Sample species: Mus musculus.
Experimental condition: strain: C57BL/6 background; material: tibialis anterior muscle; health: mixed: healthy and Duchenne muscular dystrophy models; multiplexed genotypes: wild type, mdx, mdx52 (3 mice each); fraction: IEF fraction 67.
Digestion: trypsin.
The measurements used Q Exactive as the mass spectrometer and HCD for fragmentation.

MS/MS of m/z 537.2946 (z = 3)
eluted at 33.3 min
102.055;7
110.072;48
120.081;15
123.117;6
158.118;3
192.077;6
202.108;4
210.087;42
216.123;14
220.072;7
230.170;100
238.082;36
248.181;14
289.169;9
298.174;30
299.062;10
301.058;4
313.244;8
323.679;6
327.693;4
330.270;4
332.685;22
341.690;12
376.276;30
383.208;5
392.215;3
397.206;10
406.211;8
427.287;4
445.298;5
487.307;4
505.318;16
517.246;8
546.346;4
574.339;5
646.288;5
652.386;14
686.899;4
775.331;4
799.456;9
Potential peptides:
* [TMT6plex]-HK[Succinyl]SEFFEK[TMT6plex]: 0.85
* anything else: 0.15
Chemical formula: C69[13C]8H114N14[15N]2O21 | Calculated mass: 1608.8554 Da | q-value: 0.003 | Protein: Damage-control phosphatase ARMT1 (Armt1, A6H630) | Residues: 39-46 | Taxon: Mus musculus | Neutral mass: 1608.862 Da | Order not shown by the fragments: H1-K2
Fragment matches: y1 376.276, y2 505.318, y3 652.386, y4 799.456, b2++ 298.174, b3++ 341.690, b4++ 406.211, y2-H2O 487.307, b2-H2O++ 289.169, b3-H2O++ 332.685, b4-H2O++ 397.206, Imm-E 102.055, Imm-H 110.072, Imm-F 120.081, cleaved tag 230.170